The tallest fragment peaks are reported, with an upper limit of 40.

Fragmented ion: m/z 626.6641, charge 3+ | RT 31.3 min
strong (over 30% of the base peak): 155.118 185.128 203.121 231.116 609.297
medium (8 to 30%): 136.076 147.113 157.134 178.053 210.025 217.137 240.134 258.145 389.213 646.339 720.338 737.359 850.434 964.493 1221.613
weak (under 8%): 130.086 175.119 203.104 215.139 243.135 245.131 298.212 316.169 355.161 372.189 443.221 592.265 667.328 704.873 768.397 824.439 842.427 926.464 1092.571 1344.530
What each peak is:
147.11 → y1 +K
389.21 → y3 +NQ
609.30 → y5 +GY
737.36 → y6 +Q
850.43 → y7 +L
964.49 → y8 +N
1092.57 → y9 +K
1221.61 → y10 +E
824.44 → y14++
231.12 → b2 +VM
130.09 → y1-NH3
258.15 → y2-NH3
372.19 → y3-NH3
592.27 → y5-NH3
720.34 → y6-NH3
667.33 → y11-NH3++
768.40 → b7-H2O
203.12 → a2
157.13 → internal IA-CO
185.13 → internal IA
215.14 → internal LE-CO
217.14 → internal MI-CO
243.14 → internal LE
245.13 → internal MI
298.21 → internal IAL
316.17 → internal MIA
136.08 → immonium Y
Hits:
1. VMIALEEKNLQGYNQK (0.99)
Elemental formula: C82H136N22O26S | Calculated monoisotopic mass: 1876.9717 Da | Explained intensity: 71% | Backbone bonds with an ion: 9 of 15 | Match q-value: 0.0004 | Protein: Glutathione S-transferase A (GSTA, B9ENS1) | Residues: 19-34 | Order not shown by the fragments: V1-M2, I3-E6, G12-Y13, N14-Q15

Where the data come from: In terms of species, the sample is from Salmo salar. Conditions of this sample: material: skin mucus; time: 7 weeks of feeding. The proteins had been digested by trypsin. Instrument and fragmentation method: Q Exactive, HCD.